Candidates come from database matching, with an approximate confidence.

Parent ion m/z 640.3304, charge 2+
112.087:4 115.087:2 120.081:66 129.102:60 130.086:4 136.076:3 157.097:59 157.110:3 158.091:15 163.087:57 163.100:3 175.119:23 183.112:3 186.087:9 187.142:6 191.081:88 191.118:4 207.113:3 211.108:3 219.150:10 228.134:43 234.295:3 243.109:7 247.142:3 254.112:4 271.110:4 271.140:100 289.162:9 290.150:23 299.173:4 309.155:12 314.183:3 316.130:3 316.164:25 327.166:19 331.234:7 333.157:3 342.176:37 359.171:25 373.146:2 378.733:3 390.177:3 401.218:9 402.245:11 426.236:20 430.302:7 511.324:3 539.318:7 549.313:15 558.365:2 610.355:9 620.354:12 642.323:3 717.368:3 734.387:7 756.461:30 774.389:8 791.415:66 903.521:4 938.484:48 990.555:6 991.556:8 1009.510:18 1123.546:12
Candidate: [Carbamyl]-LNAFGNAFLNR
Assignment confidence: firm
Lower-ranked matches: n/a
Formula: C57H86N18O16
Calculated monoisotopic mass: 1278.6469 Da
Precursor error: -0.5 ppm
Explained intensity: 58%
Bond coverage: 10 of 10
Observed mass: 1278.646 Da
Peak labels:
- 112.09: immonium R-NH3
- 120.08: immonium F
- 129.10: a1
- 157.10: b1
- 157.11: y1-H2O
- 158.09: y1-NH3
- 175.12: y1
- 186.09: int. NA
- 228.13: int. LN
- 243.11: int. GNA
- 254.11: b2-NH3
- 271.14: b2
- 289.16: y2
- 314.18: a3
- 333.16: int. NAF
- 342.18: b3
- 390.18: int. NAFG
- 402.25: y3
- 549.31: y4
- 620.35: y5
- 717.37: y6-NH3
- 734.39: y6
- 774.39: y7-NH3
- 791.42: y7
- 938.48: y8

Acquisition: Source species: Homo sapiens. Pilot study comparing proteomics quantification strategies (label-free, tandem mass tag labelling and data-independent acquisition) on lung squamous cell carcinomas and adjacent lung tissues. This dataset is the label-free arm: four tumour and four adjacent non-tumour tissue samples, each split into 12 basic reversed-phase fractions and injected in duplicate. The sample: material: lung tissue; clinical group: lung squamous cell carcinoma tumor; method: label-free LC-MS/MS, Q Exactive, basic reversed-phase fractionation; fraction: bRPLC fraction 01. Digest: trypsin. Spectra were acquired by HCD fragmentation.